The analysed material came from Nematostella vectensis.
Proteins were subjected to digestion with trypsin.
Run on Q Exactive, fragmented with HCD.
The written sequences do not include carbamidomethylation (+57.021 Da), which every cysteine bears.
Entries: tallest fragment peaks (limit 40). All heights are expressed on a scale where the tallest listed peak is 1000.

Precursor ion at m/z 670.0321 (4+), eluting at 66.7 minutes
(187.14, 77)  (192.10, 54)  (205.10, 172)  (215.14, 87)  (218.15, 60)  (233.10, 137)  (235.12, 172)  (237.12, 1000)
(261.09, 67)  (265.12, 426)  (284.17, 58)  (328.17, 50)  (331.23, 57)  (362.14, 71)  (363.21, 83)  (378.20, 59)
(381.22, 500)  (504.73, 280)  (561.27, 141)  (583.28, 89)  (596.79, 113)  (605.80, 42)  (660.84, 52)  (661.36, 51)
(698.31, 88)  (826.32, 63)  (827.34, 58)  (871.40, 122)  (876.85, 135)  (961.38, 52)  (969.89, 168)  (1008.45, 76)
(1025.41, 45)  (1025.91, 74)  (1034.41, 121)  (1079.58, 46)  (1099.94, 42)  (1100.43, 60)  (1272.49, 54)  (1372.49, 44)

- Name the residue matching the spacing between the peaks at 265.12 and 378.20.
  Observed 113.08, residue mass 113.08, matched to leucine or isoleucine (L/I).

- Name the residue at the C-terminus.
  Lysine, written K.

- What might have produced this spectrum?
  TYLTMEWTNQHGCGGNEDSDPHK
P(correct): 99%

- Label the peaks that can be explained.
  187.14 = int(LT-CO); 205.10 = int(TM-CO); 215.14 = int(LT); 233.10 = int(TM); 235.12 = int(PH); 237.12 = a2; 261.09 = int(ME); 265.12 = b2; 284.17 = y2; 362.14 = int(TME); 363.21 = y3-H2O; 378.20 = b3; 381.22 = y3; 583.28 = y5; 698.31 = y6; 826.32 = y15++; 876.85 = y16++; 961.38 = y17-NH3++; 969.89 = y17++; 1008.45 = b8-H2O; 1025.41 = y18-H2O++; 1025.91 = y18-NH3++; 1034.41 = y18++; 1099.94 = y19++; 1272.49 = y12

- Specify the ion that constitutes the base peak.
  Ion a2 is the peak at m/z 237.12: the first 2 residues (TY), charge 1+, minus CO.

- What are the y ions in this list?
  y2, y3, y5, y6, y12, y15, y16, y17, y18 and y19.

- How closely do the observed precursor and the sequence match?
  Error +0.9 ppm vs. calculated m/z 670.0315.